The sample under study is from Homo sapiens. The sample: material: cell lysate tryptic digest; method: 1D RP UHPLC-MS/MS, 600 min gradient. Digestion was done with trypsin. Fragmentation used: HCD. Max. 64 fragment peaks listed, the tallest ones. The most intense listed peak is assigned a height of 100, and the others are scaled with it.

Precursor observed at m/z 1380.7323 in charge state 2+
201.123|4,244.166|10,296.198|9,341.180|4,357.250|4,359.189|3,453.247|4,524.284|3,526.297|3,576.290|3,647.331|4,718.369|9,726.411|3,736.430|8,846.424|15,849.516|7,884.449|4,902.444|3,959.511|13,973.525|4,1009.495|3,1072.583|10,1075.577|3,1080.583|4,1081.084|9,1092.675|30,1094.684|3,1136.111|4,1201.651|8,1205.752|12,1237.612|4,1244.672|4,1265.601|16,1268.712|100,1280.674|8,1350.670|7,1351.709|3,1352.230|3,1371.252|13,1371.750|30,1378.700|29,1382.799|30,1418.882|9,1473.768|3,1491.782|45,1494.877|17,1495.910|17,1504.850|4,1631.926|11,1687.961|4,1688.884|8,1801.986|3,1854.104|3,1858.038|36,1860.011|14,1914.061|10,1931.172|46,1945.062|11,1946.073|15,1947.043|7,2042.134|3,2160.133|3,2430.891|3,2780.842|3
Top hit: ISASLQSQSPEHLLPVLIQAAQLC(+57.02)R isolated at M+1
How sure: very likely
Lower-ranked matches: n/a
Modifications: carbamidomethylation on C24; Monoisotopic mass: 2758.4800 Da; Backbone bonds with an ion: 16 of 24; Protein match: Signal recognition particle subunit SRP72 (SRP72, O76094); Neutral mass: 2759.450 Da (M+1 peak); Stretches of unproven order: I1-S2, L5-Q6, S7-Q8, P10-E11, P15-V16, Q22-R25
Fragment matches: 1268.712 y11, 1491.782 b14, 1858.038 y16, 1371.750 prec-NH3++, 1378.700 b13, 1494.877 y13, 1265.601 b12, 1946.073 y17 M+1, 846.424 y7, 1371.252 prec-H2O++, 959.511 y8, 1631.926 y14, 1945.062 y17, 244.166 a3, 1072.583 y9, 1914.061 b18, 1081.084 y19++ M+1, 718.369 y6, 647.331 y5, 1237.612 a12, 1244.672 y22++, 1080.583 y19++, 201.123 b2, 884.449 b9-H2O, 1136.111 y20-NH3++, 341.180 b4-H2O, 2042.134 b19, 576.290 y4, 902.444 b9, 2160.133 y19, 1473.768 b14-H2O, 359.189 b4